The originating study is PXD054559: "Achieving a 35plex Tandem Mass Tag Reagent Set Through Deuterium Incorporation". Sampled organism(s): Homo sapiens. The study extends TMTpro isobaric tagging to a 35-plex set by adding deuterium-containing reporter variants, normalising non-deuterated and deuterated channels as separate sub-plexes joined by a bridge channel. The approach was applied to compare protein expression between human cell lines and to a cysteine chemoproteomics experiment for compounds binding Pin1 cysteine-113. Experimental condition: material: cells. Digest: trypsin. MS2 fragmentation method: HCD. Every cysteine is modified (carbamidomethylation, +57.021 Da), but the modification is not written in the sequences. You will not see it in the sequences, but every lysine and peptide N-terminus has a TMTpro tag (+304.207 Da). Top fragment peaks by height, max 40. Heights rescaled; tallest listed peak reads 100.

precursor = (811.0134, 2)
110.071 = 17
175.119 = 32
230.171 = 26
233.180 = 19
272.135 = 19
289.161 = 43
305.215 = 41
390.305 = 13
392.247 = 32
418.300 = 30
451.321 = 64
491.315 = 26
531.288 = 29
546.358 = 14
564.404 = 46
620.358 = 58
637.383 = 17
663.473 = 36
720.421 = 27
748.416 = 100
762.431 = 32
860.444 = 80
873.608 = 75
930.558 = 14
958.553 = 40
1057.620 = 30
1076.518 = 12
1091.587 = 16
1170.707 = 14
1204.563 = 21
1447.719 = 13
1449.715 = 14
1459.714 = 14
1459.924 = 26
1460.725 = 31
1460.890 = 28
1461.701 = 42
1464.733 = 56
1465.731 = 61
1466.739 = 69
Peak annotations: b4 748.416 | y5 873.608 | y1 451.321 | b3 620.358 | y2 564.404 | tag ion 305.215 | b6 958.553 | y3 663.473 | b1 392.247 | b7 1057.620 | a4 720.421 | b2 491.315 | a6 930.558 | b8 1170.707
Top candidate: SVEQPIVLK (secure)
Modifications: only the fixed ones | Calculated mass: 1620.0107 Da | Precursor mass error: +0.9 ppm | Intensity explained: 44% | Cleavages seen: 7 of 8 | Species: Homo sapiens | Measured neutral mass: 1620.012 Da | Order not fixed by the main ion series: P5-I6
Apparently also in the isolation window: LQTDISELENR/2 at m/z 811.44, with y1 175.119 | y2 289.161 | y4 531.288 | b2 546.358 | b4 762.431 | y7 860.444 | y9 1076.518 | b7 1091.587